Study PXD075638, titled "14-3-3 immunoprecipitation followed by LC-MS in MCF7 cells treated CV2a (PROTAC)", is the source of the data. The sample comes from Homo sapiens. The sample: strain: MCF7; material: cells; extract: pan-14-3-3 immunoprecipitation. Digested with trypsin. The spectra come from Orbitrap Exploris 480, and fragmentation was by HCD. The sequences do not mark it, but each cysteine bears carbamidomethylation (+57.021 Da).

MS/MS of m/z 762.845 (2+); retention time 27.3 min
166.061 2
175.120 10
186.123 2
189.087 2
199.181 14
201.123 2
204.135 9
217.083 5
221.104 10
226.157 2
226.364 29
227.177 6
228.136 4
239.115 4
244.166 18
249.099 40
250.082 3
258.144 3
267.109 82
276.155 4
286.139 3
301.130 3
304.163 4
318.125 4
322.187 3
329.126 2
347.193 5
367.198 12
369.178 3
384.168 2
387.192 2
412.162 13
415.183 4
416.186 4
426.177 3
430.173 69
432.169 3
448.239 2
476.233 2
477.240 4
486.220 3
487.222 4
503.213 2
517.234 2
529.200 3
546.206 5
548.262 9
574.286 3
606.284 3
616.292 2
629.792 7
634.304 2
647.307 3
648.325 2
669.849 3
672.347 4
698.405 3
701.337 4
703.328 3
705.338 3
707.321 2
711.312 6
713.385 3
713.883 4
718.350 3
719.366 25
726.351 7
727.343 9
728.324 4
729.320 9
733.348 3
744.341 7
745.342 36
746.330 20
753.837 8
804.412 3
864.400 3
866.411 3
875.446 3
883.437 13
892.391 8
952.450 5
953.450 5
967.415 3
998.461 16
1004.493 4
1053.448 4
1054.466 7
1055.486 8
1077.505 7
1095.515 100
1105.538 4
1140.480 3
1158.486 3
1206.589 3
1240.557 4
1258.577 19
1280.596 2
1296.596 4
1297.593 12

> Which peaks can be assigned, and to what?
y2 +GK = 204.135 | y3 +Y = 367.198 | y6 +CTV = 727.343 | y8 +GV = 883.437 | y9 +N(+0.98) = 998.461 | y10 +P = 1095.515 | y10(2+) = 548.262 | y11 +Y = 1258.577 | y11(2+) = 629.792 | b2 +EH = 267.109 | b3 +Y = 430.173 | b10 = 1158.486 | y2-18 = 186.123 | y8-17 = 866.411 | y10-18 = 1077.505 | y11-18 = 1240.557 | b2-18 = 249.099 | b3-18 = 412.162 | b10-18 = 1140.480 | a2 = 239.115 | prec-18(2+) = 753.837 | TV internal = 201.123 | HY internal = 301.130 | PN(+0.98)GV internal = 369.178

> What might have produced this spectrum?
* EHYPN(+0.98)GVCTVYGK (prob. 0.99)

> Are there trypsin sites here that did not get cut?
There are none.

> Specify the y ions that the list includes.
y2, y3, y6, y8, y9, y10 and y11.

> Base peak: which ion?
You are looking at y10 at m/z 1095.515, which corresponds to the last 10 residues (PNGVCTVYGK), charge 1+.

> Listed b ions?
b2, b3 and b10.